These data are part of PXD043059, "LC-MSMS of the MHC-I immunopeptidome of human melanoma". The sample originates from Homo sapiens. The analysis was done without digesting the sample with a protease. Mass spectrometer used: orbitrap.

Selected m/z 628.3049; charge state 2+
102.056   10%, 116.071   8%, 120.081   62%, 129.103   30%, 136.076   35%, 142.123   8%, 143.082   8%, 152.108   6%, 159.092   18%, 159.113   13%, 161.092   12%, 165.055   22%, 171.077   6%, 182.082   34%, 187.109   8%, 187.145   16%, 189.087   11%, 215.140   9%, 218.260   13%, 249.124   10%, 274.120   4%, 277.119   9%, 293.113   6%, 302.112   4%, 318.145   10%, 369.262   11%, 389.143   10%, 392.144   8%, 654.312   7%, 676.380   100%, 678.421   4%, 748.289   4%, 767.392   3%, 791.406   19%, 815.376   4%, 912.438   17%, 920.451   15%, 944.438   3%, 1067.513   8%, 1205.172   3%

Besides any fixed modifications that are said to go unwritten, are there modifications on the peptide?
No.

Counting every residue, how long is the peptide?
It has 10 residues.

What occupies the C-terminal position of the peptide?
Tyrosine, symbol Y.

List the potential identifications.
STFEDPQRLY
Chance of being right: 0.99

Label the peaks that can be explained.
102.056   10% [E immonium], 116.071   8% [?], 120.081   62% [F immonium], 129.103   30% [?], 136.076   35% [Y immonium], 142.123   8% [?], 143.082   8% [?], 152.108   6% [?], 159.092   18% [?], 159.113   13% [?], 161.092   12% [a2], 165.055   22% [?], 171.077   6% [b2-18], 182.082   34% [y1], 187.109   8% [?], 187.145   16% [?], 189.087   11% [b2], 215.140   9% [?], 218.260   13% [?], 249.124   10% [internal TF], 274.120   4% [?], 277.119   9% [internal FE], 293.113   6% [?], 302.112   4% [?], 318.145   10% [b3-18], 369.262   11% [?], 389.143   10% [?], 392.144   8% [internal FED], 654.312   7% [?], 676.380   100% [y5], 678.421   4% [?], 748.289   4% [?], 767.392   3% [?], 791.406   19% [y6], 815.376   4% [?], 912.438   17% [?], 920.451   15% [y7], 944.438   3% [?], 1067.513   8% [y8], 1205.172   3% [?]

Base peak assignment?
m/z 676.380 is due to y5, that is, the last 5 residues (PQRLY), charge 1+.

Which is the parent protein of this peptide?
Sterile alpha motif domain-containing protein 11 (SAMD11, Q96NU1), residues 203 to 212.